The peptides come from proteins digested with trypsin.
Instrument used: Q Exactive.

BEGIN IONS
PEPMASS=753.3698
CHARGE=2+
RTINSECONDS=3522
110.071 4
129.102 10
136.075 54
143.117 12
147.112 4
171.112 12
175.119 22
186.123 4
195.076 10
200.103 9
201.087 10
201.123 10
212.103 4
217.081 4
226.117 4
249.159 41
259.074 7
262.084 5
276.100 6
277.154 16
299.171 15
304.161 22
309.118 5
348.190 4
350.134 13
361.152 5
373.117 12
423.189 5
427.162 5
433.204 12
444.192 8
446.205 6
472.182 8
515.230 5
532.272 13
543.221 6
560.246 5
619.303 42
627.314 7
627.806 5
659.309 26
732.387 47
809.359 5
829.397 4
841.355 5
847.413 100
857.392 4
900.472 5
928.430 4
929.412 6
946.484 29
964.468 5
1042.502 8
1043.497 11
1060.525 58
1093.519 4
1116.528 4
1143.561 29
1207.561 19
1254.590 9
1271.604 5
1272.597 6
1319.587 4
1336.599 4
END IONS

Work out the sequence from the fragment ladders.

For the precursor at m/z 753.3698 in charge state 2+, the neutral mass is 1504.725 Da.

y ions in order from the C-terminus, measured from water plus a proton (19.018):
y1 175.119: +156.101 = R
y2 304.161: +129.042 = E
y3 433.204: +129.043 = E
y4 532.272: +99.068 = V
y5 619.303: +87.031 = S
y6 732.387: +113.084 = L/I
y7 847.413: +115.026 = D
y8 946.484: +99.071 = V
y9 1060.525: +114.041 = N
y10 1207.561: +147.036 = M(+15.99)
Final y -> MH+: 298.17 = an unresolved gap

Beginning at a proton (1.007), read the b ions from the N-terminus:
b2 171.112: +170.105 = a gap (could be A + V, or G + L/I, in either order)
b3 299.171: +128.059 = Q
b4 446.205: +147.034 = M(+15.99)
b5 560.246: +114.041 = N

Partial sequence: [170.105 Da]QM[Oxidation]NVDLSVEER. Leu and Ile weigh the same, so both are written L.

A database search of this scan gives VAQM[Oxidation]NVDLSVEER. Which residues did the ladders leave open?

170.105 Da is VA, whose residues add up to 170.106.
Whole peptide: calculated 1504.719 Da, measured 1504.725.

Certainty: 99%
Peak annotations: {"y7": 847.413, "y9": 1060.525, "y6": 732.387, "y5": 619.303, "y10-64": 1143.561, "y8": 946.484, "y2": 304.161, "y1": 175.119, "y10": 1207.561, "b3": 299.171, "y4": 532.272, "b2": 171.112, "y3": 433.204, "a2": 143.117, "y9-17": 1043.497, "internal LS": 201.123, "internal AQ": 200.103, "b5-17": 543.221, "b4": 446.205, "internal QM[Oxidation]": 276.100, "b5": 560.246, "internal M[Oxidation]N": 262.084, "internal M[Oxidation]NV": 361.152, "y7-18": 829.397}
Looks chimeric with: YLAEVTDEDGAEGKQEVM[Oxidation]EK (3+, m/z 753.01): y1 147.112, b2 277.154, b3 348.190, y3 423.189, y8 964.468, y9 1093.519, y12 1336.599